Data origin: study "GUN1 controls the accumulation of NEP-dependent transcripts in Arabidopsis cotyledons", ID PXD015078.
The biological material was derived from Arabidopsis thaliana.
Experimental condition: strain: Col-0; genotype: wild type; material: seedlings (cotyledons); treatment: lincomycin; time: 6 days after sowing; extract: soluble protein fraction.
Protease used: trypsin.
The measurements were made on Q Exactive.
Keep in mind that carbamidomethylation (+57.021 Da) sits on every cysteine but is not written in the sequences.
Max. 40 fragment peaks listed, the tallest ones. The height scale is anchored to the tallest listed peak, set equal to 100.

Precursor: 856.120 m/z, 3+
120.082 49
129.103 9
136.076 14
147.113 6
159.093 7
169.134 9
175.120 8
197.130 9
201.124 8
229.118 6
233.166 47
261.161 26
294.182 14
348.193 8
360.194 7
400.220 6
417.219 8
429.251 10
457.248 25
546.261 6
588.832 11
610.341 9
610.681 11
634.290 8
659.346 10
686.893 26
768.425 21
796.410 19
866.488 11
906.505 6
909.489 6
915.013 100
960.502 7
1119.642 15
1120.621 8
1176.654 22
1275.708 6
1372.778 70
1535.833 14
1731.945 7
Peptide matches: {"FLSSSDTPPVYPVGPLLHLENQR": "99%"}
Modifications: none
Formula: C117H180N30O35
Monoisotopic mass: 2565.3227 Da
Intensity explained: 87%
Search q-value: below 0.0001
Order taken from the database: F1-L2, S4-T7, P9-V10, P15-L16, N21-Q22
Ions assigned: 120.08 -> immonium F | 136.08 -> immonium Y | 169.13 -> int(PV-CO) | 175.12 -> y1 | 197.13 -> int(PV) | 201.12 -> int(LS) | 233.17 -> a2 | 261.16 -> b2 | 294.18 -> int(PPV) | 348.19 -> b3 | 360.19 -> int(PVY) | 417.22 -> y3 | 457.25 -> int(PPVY) | 546.26 -> y4 | 588.83 -> y10(2+) | 659.35 -> y5 | 686.89 -> y12(2+) | 768.43 -> y13(2+) | 796.41 -> y6 | 866.49 -> y15(2+) | 906.51 -> y16-NH3(2+) | 909.49 -> y7 | 915.01 -> y16(2+) | 1119.64 -> y9 | 1176.65 -> y10 | 1275.71 -> y11 | 1372.78 -> y12 | 1535.83 -> y13 | 1731.95 -> y15